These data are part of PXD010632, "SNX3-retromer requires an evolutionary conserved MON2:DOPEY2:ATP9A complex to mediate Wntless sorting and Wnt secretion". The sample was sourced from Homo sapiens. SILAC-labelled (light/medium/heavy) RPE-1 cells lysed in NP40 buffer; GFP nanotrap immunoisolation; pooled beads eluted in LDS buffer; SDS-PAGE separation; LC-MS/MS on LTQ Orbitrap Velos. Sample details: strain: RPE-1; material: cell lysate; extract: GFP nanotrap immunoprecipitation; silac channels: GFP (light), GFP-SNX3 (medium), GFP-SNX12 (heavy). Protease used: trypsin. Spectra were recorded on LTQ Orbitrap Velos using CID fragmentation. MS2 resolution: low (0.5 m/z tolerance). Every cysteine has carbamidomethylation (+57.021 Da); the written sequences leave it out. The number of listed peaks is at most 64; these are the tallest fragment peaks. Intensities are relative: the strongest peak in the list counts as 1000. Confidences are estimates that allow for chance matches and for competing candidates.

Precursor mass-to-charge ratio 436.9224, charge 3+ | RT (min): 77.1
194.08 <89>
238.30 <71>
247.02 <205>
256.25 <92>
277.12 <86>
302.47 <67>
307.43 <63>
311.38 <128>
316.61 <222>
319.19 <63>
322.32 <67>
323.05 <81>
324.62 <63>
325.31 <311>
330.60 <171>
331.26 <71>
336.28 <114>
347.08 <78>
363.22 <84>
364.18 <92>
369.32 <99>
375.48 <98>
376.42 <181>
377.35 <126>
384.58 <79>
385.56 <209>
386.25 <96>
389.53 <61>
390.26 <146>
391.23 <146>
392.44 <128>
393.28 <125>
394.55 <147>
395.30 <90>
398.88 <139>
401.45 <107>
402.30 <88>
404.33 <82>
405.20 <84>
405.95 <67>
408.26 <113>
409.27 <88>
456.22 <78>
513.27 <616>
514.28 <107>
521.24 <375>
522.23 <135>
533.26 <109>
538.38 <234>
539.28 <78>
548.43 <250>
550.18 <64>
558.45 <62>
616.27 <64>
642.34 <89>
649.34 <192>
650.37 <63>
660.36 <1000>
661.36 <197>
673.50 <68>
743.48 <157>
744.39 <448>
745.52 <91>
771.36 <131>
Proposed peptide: GK[Label:13C(6)15N(2)]LDVQFSGLTK[Label:13C(6)15N(2)]
P(correct): 99%
Theoretical neutral mass: 1307.7420 Da
Share of listed intensity explained: 41%
Bonds covered: 6 of 11
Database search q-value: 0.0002
Species: Homo sapiens
Measured neutral mass: 1307.745 Da
Order not shown by the fragments: G1-K2, L3-V5, S8-G9, T11-K12
What each peak is: y6 660.36, y5 513.27, b5 521.24, b6^2+ 325.31, y6 isotope 661.36, b6 649.34, y6^2+ 330.60, b7^2+ 398.88, b5 isotope 522.23, y4-H2O 408.26, y5 isotope 514.28, y3 369.32, y2 256.25, b2 194.08, b4-NH3 405.20, b6 isotope 650.37, y10^2+ 558.45